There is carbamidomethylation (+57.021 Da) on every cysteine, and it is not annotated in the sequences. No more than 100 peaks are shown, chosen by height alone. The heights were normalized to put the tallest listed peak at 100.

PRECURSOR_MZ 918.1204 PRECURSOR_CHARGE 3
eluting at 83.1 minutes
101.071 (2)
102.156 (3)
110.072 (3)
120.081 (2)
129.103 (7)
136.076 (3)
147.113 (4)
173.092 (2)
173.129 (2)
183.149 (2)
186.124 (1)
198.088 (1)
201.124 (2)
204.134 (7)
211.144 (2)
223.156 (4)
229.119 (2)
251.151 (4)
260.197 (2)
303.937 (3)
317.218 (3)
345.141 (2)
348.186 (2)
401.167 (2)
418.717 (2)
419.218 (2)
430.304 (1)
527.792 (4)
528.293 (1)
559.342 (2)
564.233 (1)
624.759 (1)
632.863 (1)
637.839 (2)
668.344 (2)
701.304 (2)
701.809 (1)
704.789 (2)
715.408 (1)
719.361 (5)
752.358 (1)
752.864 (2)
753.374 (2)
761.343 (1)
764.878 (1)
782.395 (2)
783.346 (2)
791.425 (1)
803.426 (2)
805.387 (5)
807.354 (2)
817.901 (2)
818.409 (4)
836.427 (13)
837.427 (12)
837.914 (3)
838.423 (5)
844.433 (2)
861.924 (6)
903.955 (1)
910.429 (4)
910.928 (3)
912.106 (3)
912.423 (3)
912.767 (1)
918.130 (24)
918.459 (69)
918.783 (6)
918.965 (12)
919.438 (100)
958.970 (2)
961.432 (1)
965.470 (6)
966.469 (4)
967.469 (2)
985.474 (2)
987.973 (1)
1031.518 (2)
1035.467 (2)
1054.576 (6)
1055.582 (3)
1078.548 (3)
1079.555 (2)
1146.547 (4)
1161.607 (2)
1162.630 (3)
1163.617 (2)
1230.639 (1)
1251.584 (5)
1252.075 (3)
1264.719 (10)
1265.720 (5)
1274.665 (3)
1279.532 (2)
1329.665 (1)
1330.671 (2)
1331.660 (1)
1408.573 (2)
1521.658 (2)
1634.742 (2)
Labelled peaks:
* 101.071 = Q immonium
* 136.076 = Y immonium
* 418.717 = y8++
* 668.344 = y6
* 752.864 = y14-NH3++
* 764.878 = b15-H2O++
* 818.409 = y8-H2O
* 836.427 = y8
* 837.427 = y8 iso1
* 837.914 = b16++
* 838.423 = y8 iso2
* 912.106 = p-H2O+++
* 958.970 = b18++
* 965.470 = y9
* 966.469 = y9 iso1
* 967.469 = y9 iso2
* 1078.548 = y10
* 1079.555 = y10 iso1
* 1330.671 = b13
Sequence: LGPGGLDDR(cit)YSVVSEQLEPAAASTYR (confidence 25%); alternatively LGPGGLDDRYSVVSEQ(deam)LEPAAASTYR (confidence 5%); alternatively another sequence or form (confidence 70%)
The doubt is over which residue is modified.

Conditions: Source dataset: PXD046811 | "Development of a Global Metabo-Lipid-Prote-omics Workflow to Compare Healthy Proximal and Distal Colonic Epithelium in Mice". The specimen is from Mus musculus. enzyme=trypsin. Instrument used: Q Exactive HF-X. Fragmentation used: HCD.